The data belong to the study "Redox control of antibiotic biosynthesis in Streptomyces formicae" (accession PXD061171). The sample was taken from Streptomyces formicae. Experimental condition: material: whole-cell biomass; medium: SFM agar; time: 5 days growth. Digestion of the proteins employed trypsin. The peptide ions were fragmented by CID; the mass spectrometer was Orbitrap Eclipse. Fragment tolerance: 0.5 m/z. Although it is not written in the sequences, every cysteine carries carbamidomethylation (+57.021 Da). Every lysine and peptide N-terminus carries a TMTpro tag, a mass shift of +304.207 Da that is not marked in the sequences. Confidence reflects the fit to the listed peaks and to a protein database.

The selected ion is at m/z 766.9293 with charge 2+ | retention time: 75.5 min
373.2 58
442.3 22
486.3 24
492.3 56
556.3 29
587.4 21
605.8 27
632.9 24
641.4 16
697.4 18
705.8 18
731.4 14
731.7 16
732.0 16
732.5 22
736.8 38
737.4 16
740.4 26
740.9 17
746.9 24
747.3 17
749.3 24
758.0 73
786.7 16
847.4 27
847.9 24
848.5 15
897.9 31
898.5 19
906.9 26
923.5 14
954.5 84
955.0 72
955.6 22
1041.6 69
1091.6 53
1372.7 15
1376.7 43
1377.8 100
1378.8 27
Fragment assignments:
y4+: 492.3
y11+: 1091.6
b1+ +H: 442.3
b8+: 1041.6
a7+: 898.5
parent-H2O++: 758.0
Putative peptide: HTAAGLADLFGR - good
PTMs: only the fixed ones
Elemental formula: C62[13C]7H110N18[15N]2O19
Matched intensity: 23%
Protein's organism: Streptomyces formicae
Precursor neutral mass: 1531.844 Da
Order taken from the database: T2-D8, L9-R12